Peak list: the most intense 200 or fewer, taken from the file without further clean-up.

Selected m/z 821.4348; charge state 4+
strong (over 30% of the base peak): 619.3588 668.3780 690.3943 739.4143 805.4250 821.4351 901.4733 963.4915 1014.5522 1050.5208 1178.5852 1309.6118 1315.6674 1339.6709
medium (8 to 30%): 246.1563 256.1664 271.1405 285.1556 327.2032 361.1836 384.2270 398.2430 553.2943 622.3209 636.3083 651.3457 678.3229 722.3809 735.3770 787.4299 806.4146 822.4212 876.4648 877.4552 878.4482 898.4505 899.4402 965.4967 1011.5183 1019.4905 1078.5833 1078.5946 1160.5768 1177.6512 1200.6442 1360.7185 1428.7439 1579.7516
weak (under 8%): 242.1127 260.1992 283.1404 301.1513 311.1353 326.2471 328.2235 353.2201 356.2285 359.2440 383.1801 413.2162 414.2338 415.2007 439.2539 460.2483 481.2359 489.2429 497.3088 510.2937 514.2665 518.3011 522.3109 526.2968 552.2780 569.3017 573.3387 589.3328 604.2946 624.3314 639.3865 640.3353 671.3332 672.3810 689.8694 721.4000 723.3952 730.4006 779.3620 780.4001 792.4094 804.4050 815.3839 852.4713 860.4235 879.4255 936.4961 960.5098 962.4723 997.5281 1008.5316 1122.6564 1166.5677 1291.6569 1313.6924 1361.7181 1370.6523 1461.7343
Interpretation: AALAAGNVAPELVNSVIIGNVMQSSADAPYIAR
Confidence: 99%
Modified residues: none
Theoretical neutral mass: 3281.7078 Da
Intensity explained: 57%
Cleavages seen: 21 of 32
Protein: 3-ketoacyl-CoA thiolase, mitochondrial (acaa2, Q7ZVG1)
Protein positions: 39-71
Organism: Danio rerio
Observed mass: 3281.710 Da
Order not fixed by the main ion series: A1-L3, G6-N7, P10-E11, N14-I18, G19-V21, A32-R33
Fragment assignments:
ion	m/z
y2	246.1563
b3	256.1664
int GNV	271.1405
int VNS-H2O	283.1404
int NVA	285.1556
int VNS	301.1513
int VII	326.2471
b4	327.2032
y3	359.2440
int IGNV	384.2270
b5	398.2430
int LVNS	414.2338
int PELV	439.2539
y4	522.3109
b7-NH3	552.2780
b7	569.3017
y5	619.3588
int PELVNS	640.3353
b8-NH3	651.3457
b8	668.3780
y6	690.3943
b9-H2O	721.4000
b9-NH3	722.3809
b9	739.4143
y7	805.4250
prec 4+	821.4351
y8	876.4648
y9	963.4915
b11	965.4967
y10	1050.5208
b12	1078.5946
y11-H2O	1160.5768
b13	1177.6512
y11	1178.5852
y12	1309.6118
b15-H2O	1360.7185
b15-H2O isotope	1361.7181
y15	1579.7516

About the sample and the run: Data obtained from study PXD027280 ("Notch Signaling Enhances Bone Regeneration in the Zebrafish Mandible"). Sample: Danio rerio. Conditions of this sample: material: regenerating mandible tissue. Digestion: trypsin. For these measurements the instrument was Q Exactive HF. Charge deconvolution was applied to those fragments whose charge was readable.